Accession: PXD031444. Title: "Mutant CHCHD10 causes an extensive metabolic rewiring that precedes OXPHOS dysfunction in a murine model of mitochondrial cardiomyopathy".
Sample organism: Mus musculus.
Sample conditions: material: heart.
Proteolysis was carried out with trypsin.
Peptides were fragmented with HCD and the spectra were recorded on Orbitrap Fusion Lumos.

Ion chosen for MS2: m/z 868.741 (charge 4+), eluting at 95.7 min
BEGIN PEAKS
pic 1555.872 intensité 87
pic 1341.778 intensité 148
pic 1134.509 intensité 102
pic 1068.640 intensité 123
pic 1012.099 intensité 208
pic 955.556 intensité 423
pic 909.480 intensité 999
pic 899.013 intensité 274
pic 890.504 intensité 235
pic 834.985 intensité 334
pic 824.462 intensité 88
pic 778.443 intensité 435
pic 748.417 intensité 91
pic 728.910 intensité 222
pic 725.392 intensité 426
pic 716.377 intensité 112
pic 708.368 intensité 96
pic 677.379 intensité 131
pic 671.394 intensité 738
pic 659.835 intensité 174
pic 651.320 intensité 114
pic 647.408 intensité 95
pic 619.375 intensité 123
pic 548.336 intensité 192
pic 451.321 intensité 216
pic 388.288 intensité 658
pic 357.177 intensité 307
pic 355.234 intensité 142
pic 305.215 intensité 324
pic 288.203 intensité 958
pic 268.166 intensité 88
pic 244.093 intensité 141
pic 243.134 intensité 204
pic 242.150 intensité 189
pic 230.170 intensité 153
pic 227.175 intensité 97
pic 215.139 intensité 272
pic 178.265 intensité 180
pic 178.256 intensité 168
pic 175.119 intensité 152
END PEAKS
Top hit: IENMEDK(+304.21)ATLILQIVDK(+304.21)PSPPQDIR (confidence 0.99)
Modified residues: a TMTpro tag on K7 and a TMTpro tag on K17; Elemental formula: C141[13C]14H261N35[15N]4O47S; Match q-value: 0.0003; Protein: Myosin-binding protein C, cardiac-type (Mybpc3, O70468); Species: Mus musculus; Precursor neutral mass: 3470.935 Da; Order taken from the database: I1-E2, M4-T9, P18-S19, P20-D23
Matched peaks:
| m/z | ion |
|---|---|
| 175.119 | y1 |
| 215.139 | a2 |
| 227.175 | internal-LI |
| 242.150 | internal-LQ |
| 243.134 | b2 |
| 244.093 | internal-EN |
| 288.203 | y2 |
| 305.215 | whole tag |
| 355.234 | internal-ILQ |
| 357.177 | b3 |
| 548.336 | internal-DK(+304.21) |
| 619.375 | internal-DK(+304.21)A |
| 647.408 | internal-VDK(+304.21) |
| 659.835 | b9-H2O 2+ |
| 671.394 | y9 2+ |
| 677.379 | internal-EDK(+304.21) |
| 708.368 | y6-NH3 |
| 716.377 | b10-H2O 2+ |
| 725.392 | y6 |
| 728.910 | y10 2+ |
| 748.417 | internal-EDK(+304.21)A |
| 778.443 | y11 2+ |
| 834.985 | y12 2+ |
| 890.504 | y13-NH3 2+ |
| 899.013 | y13 2+ |
| 909.480 | y8 |
| 955.556 | y14 2+ |
| 1012.099 | y15 2+ |
| 1068.640 | y16 2+ |
| 1341.778 | y9 |
| 1555.872 | y11 |